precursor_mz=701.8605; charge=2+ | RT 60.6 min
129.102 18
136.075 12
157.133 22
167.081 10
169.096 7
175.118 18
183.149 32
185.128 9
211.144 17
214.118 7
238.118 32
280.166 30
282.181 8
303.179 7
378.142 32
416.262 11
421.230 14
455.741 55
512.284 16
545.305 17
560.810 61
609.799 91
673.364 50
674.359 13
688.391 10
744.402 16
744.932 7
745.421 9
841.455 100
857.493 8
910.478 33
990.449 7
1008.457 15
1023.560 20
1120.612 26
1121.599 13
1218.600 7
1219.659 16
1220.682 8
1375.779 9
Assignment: ALPLS(+79.97)PAQELQR
How sure: firm, 99%
Could also be: none found
Elemental formula: C58H100N17O21P; Calculated mass: 1401.7017 Da; Precursor mass error: +3.4 ppm; Intensity explained: 77%; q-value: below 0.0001; Source protein: Ras and Rab interactor 1 (Rin1, Q921Q7); Residues: 586-597; Precursor neutral mass: 1401.706 Da
Matched peaks:
mz,ion
841.455,y7
609.799,y10++
560.810,y10-H3PO4++
455.741,y8-H3PO4++
673.364,y5
910.478,y8-H3PO4
378.142,int(PLS(+79.97))
183.149,int(LP-CO)
1120.612,y10-H3PO4
157.133,a2
1023.560,y9-H3PO4
175.118,y1
211.144,int(LP)
545.305,y4
512.284,y9-H3PO4++
744.402,y6
1008.457,y8
421.230,y7++
416.262,y3
185.128,b2
282.181,b3
169.096,int(PA)
990.449,y8-H2O
303.179,y2
1218.600,y10

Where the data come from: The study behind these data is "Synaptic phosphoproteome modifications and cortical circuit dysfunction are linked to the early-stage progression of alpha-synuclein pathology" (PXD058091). Taxonomy: Mus musculus. Digestion protease: trypsin. Note that the data were acquired on Orbitrap Fusion Lumos with HCD fragmentation.